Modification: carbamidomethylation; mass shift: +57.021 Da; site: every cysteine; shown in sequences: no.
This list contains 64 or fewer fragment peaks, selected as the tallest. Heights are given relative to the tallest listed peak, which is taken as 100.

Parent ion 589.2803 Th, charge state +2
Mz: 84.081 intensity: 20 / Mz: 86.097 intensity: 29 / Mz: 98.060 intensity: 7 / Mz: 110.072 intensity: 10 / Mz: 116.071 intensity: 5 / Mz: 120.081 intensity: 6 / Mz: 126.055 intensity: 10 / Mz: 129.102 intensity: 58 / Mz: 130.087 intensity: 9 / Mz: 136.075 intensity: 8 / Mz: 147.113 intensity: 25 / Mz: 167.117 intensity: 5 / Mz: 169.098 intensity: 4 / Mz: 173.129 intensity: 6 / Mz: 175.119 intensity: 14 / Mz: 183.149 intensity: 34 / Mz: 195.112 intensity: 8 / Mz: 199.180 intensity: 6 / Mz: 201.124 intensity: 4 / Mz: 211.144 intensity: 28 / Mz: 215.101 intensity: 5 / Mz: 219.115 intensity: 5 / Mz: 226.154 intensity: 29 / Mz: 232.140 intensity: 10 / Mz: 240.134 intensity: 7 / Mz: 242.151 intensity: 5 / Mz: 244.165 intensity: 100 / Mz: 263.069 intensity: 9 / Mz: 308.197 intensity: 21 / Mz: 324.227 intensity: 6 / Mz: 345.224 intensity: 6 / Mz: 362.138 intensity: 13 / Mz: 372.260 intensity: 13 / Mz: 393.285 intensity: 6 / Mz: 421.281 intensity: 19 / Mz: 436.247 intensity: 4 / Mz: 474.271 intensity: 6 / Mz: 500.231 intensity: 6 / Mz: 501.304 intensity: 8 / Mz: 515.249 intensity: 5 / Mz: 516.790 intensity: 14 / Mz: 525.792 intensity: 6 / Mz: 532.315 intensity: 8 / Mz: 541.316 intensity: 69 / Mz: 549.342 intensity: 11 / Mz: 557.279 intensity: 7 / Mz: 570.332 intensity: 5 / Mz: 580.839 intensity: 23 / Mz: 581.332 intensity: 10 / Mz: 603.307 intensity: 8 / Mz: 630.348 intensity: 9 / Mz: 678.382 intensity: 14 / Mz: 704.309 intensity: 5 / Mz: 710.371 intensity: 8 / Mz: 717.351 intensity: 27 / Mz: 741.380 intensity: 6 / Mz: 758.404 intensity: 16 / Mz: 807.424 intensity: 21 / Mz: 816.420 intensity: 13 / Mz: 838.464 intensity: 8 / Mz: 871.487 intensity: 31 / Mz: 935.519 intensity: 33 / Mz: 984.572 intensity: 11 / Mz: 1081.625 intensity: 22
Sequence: VDM[+15.9949]VNEEIGR (90%)
PTMs: oxidation on M3
Chemical formula: C47H80N14O19S
Calculated mass: 1176.5445 Da
Explained intensity: 14%
Bond coverage: 8 of 9
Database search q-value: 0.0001
Protein match: Elongation factor-like GTPase 1 (Efl1, Q8C0D5)
Location: 702-711
Species: Mus musculus
Neutral mass: 1176.546 Da
Residues the ladder does not order: V1-D2
Fragment annotation: 86.097 imm L/I | 717.351 y6 | 175.119 y1 | 362.138 b3 | 816.420 y7 | 232.140 y2 | 603.307 y5 | 557.279 p-CH4SO^2+ | 345.224 y3 | 474.271 y4 | 215.101 b2

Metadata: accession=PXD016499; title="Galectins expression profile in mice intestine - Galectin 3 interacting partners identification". Source species: Mus musculus. Sample conditions: strain: C57BL/6; material: jejunum enterocytes. Protein digestion was performed with trypsin. The data were collected using HCD fragmentation.